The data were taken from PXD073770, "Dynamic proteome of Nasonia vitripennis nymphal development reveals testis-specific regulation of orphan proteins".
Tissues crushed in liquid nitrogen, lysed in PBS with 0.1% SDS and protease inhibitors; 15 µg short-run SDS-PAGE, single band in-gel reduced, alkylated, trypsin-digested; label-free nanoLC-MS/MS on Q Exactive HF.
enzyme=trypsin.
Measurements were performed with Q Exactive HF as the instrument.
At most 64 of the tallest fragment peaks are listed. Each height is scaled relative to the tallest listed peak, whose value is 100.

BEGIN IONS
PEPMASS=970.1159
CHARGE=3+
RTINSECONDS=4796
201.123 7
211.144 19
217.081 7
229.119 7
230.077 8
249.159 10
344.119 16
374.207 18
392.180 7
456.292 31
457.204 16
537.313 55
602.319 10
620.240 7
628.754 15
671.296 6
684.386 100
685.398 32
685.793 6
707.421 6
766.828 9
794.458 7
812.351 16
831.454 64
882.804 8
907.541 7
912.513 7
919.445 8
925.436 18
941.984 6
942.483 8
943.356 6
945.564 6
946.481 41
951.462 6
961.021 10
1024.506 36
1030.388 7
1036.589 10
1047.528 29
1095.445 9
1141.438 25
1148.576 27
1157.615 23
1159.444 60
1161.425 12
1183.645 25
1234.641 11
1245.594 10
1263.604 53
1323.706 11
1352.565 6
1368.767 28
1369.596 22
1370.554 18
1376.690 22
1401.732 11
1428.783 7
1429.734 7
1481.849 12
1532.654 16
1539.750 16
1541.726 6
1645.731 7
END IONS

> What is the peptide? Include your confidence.
EVVC(cam)HGM(ox)NSEPIYIDTTDFPMPAIR
ID confidence: 0.99

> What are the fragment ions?
684.386 y6, 831.454 y7, 1159.444 b10, 1263.604 y11, 946.481 y8, 456.292 y4, 1047.528 y9, 1148.576 y10, 1141.438 b10-H2O, 1369.596 b12, 1376.690 y12, 211.144 int PI, 374.207 int PIY, 1539.750 y13, 1532.654 b13, 628.754 b11^2, 602.319 int PIYID, 1245.594 y11-H2O, 1095.445 b10-CH4SO, 766.828 b13^2, 392.180 int YID, 1645.731 b14, 217.081 int SE, 620.240 b11-NH3^2, 229.119 b2, 201.123 a2, 1352.565 b12-NH3

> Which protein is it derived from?
Cytochrome c oxidase subunit 4 (100117406, A0A7M7QN29), residues 33 to 57.